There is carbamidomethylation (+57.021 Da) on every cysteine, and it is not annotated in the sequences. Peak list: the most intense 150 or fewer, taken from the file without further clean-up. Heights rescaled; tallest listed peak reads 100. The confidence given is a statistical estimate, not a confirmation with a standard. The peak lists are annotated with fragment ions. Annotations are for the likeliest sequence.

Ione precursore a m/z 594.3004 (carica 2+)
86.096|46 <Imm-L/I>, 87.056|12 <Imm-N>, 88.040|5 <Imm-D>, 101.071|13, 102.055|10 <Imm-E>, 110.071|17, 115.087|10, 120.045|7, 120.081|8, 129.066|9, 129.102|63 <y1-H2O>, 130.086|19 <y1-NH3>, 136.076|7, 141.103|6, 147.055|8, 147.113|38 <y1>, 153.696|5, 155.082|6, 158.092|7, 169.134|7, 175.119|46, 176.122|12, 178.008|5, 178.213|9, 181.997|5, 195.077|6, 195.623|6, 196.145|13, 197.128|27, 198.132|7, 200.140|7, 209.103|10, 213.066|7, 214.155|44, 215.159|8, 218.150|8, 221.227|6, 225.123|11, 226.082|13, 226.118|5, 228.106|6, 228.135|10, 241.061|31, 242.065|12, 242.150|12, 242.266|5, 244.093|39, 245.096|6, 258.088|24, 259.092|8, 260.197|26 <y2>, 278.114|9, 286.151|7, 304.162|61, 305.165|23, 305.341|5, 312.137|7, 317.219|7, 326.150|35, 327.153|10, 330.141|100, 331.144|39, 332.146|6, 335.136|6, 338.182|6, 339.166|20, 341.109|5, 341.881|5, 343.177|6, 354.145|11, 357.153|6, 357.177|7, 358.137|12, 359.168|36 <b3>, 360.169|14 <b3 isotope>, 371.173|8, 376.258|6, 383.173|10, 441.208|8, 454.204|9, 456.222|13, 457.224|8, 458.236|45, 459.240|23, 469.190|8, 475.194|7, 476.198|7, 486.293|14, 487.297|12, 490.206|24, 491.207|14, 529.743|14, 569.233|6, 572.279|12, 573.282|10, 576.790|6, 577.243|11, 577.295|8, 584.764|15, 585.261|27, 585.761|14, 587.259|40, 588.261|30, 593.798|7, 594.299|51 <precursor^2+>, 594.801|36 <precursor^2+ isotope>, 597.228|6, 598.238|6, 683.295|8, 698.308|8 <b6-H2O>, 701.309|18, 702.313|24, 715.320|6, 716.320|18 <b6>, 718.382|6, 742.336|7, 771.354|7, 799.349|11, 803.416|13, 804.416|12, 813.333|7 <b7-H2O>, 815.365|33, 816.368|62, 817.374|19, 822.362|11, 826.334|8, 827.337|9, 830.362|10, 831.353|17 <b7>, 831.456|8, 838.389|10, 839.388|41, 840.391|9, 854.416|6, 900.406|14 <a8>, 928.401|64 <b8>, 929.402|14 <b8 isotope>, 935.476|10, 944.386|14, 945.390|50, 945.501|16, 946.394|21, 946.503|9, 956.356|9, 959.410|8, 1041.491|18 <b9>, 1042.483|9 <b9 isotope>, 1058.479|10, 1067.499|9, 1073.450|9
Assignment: LMNIDEN(+0.98)PIK
Estimated probability: 0.95
Mods: deamidation on N7; Chemical formula: C51H86N12O18S; Theoretical neutral mass: 1186.5904 Da; Precursor mass error: -3.5 ppm; Matched intensity: 22%; Order not shown by the fragments: L1-N3, I4-E6

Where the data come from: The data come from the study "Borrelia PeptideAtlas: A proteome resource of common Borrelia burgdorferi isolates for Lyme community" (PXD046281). The specimen is from Borreliella burgdorferi. Recorded for this sample: run type: fraction series; strain: B31-5A4; extract: total proteome, high pH reversed-phase fractionation; fraction: fraction 9.